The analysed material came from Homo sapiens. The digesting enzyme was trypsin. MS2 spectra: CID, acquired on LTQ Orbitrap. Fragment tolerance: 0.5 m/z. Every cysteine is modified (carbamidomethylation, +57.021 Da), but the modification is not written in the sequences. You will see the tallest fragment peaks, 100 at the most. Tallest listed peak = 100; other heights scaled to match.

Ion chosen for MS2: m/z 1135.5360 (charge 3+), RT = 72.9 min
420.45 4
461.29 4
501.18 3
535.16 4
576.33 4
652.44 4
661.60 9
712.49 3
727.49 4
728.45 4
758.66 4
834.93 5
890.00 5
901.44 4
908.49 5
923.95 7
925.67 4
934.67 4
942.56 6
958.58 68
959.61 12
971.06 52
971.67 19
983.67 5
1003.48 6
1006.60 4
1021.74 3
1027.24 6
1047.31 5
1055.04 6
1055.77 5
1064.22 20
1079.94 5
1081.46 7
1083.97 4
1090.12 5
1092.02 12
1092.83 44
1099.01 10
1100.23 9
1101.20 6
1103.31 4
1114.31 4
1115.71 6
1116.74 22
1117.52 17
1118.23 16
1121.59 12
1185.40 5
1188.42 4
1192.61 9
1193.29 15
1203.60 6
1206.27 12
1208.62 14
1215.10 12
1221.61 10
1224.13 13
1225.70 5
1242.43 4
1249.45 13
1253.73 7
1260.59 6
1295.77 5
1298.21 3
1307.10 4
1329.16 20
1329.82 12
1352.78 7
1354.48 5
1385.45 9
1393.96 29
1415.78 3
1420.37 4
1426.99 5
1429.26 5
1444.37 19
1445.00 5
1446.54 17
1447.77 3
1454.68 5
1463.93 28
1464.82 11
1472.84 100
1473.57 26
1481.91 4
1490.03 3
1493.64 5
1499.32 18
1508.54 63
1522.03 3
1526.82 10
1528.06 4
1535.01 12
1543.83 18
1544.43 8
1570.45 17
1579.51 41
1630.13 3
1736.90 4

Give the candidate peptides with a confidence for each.
SCAAAGTECLISGWGNTK(+14.02)SSGSSYPSLLQCLK
Probability: 0.90

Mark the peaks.
  461.29 b5
  661.60 y5
  908.49 b9
  942.56 y17(2+)
  958.58 y8
  959.61 y8+i
  971.06 y18(2+)
  983.67 b19(2+)
  1003.48 b10-18
  1064.22 y19(2+)
  1092.83 y20(2+)
  1099.01 b22(2+)
  1121.59 y9
  1192.61 y22(2+)
  1203.60 b12-18
  1208.62 y10
  1215.10 b24-18(2+)
  1221.61 b12
  1224.13 b24(2+)
  1249.45 y23(2+)
  1260.59 b13-18
  1295.77 y11
  1329.16 y24(2+)
  1352.78 y12
  1393.96 y25(2+)
  1429.26 b28(2+)
  1444.37 y26(2+)
  1446.54 b14-18
  1463.93 y27-18(2+)
  1472.84 y27(2+)
  1499.32 y28-18(2+)
  1508.54 y28(2+)
  1526.82 y14
  1543.83 y29(2+)
  1570.45 y30-18(2+)
  1579.51 y30(2+)
  1736.90 b17

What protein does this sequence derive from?
Trypsin (P00761, Sus scrofa), residues 116 to 147.

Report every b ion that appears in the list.
b5, b9, b12, b17, b19, b22, b24 and b28.